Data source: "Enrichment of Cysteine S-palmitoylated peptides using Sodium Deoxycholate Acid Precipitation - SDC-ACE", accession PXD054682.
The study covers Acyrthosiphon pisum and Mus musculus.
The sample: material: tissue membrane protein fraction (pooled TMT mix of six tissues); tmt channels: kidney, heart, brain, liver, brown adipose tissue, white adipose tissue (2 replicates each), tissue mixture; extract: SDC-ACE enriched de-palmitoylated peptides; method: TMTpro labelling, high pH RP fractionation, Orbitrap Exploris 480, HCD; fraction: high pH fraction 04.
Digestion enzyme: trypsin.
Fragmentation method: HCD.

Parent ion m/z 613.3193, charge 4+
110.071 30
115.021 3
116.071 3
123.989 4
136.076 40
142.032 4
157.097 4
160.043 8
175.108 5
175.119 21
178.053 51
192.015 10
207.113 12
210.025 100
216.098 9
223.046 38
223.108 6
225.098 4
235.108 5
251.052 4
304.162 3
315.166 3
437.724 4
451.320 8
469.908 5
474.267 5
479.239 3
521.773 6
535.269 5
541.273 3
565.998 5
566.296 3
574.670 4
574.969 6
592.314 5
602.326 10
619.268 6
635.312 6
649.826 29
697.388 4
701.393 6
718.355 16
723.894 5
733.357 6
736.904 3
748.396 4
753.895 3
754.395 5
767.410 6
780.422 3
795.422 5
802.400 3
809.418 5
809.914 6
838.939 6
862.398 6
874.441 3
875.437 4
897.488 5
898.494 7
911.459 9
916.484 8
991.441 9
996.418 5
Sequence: IQGRELRTNDDHVSQVQAVER
Confidence in the match: firm
Competing matches: nothing close
Mods: none | Molecular formula: C100H168N36O36 | Monoisotopic mass: 2449.2422 Da | Intensity explained: 24% | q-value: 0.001 | From protein: IQ motif and SEC7 domain-containing protein 2 (Iqsec2, Q5DU25) | Taxon: Mus musculus | Measured neutral mass: 2449.248 Da
Identified fragments: 110.071: H immonium; 649.826: b11^2; 175.119: y1; 718.355: b12^2; 602.326: y5; 916.484: y8; 701.393: y6; 474.267: y4; 592.314: b10^2; 875.437: b15^2; 541.273: b14^3; 479.239: b12^3; 304.162: y2; 315.166: int VSQ; 802.400: b14-18^2